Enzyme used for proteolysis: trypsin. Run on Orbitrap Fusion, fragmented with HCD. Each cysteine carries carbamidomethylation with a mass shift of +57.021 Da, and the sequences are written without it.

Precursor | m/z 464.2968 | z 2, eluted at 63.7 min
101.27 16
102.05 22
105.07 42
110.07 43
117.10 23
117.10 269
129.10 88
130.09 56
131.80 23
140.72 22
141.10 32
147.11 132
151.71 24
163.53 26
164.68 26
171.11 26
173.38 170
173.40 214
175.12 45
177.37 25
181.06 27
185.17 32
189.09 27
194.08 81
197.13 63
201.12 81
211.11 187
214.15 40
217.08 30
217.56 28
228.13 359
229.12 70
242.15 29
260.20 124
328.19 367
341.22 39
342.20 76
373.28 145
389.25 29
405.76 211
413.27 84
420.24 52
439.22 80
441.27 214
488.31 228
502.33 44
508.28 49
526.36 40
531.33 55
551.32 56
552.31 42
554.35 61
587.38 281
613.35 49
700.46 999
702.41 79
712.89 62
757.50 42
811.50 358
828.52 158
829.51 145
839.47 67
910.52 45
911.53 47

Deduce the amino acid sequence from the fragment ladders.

Precursor m/z 464.2968, charge 2+, neutral mass 926.579 Da.

Beginning at water plus a proton (19.018), read the y ions from the C-terminus:
y1 147.11: +128.09 = K
y2 260.20: +113.09 = L/I
y3 373.28: +113.08 = L/I
y4 488.31: +115.03 = D
y5 587.38: +99.07 = V
y6 700.46: +113.08 = L/I
y7 828.52: +128.06 = Q
From the final y ion to the whole peptide (MH+): 99.07 = V

The b ladder begins at 1.007 (a proton) and is read from the N-terminus:
b2 228.13: +227.12 = tentatively A + R, or L/I + N, or Q + V, order unknown
b3 341.22: +113.09 = L/I

The assignment is VQLVDLLK, and calculation gives its mass as 926.580 Da. Note that the steps do not separate L from I.

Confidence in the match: 0.99
Peak annotations: 129.10 (y1-H2O), 130.09 (y1-NH3), 147.11 (y1), 201.12 (int DL-CO), 211.11 (b2-NH3), 214.15 (int QL-CO), 228.13 (b2), 229.12 (int DL), 242.15 (int QL), 260.20 (y2), 328.19 (int LVD), 341.22 (b3), 342.20 (int DLL), 373.28 (y3), 405.76 (y7-H2O++), 441.27 (int LVDL), 488.31 (y4), 587.38 (y5), 700.46 (y6), 811.50 (y7-NH3), 828.52 (y7)